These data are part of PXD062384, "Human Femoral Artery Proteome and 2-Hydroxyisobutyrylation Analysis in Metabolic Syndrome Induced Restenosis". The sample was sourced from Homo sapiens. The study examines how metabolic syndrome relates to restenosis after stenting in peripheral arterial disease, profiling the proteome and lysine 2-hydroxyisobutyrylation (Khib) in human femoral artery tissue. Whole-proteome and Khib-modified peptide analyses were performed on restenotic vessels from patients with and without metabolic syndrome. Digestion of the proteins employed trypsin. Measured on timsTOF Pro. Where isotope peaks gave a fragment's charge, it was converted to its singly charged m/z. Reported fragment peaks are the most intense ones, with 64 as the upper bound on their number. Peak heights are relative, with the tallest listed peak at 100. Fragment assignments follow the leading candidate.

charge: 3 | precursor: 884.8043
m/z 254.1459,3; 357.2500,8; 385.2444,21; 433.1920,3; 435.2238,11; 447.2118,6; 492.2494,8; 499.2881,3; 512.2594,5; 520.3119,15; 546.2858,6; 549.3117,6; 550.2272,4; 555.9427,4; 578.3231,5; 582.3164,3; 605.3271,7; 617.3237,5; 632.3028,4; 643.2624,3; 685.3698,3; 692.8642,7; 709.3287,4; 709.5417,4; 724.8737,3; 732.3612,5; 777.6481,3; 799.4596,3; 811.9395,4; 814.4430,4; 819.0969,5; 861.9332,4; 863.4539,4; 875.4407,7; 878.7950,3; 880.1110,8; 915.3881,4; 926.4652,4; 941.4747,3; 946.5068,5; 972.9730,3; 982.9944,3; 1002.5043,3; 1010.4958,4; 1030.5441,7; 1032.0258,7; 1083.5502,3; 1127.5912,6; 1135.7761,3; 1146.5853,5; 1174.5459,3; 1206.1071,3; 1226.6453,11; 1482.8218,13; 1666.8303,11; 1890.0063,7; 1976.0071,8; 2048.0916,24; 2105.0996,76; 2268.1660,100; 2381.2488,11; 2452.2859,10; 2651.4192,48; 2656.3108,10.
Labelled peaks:
m/z 2105.10: y18
m/z 2268.17: y19 +Y
m/z 2381.25: y20 +L
m/z 385.24: b4
m/z 946.51: b16 2+
m/z 814.44: y8-H2O
m/z 357.25: a4
m/z 878.80: p-H2O 3+
Shortlist:
  GTILYLQKDEYRPDKALSEGDLK | 60%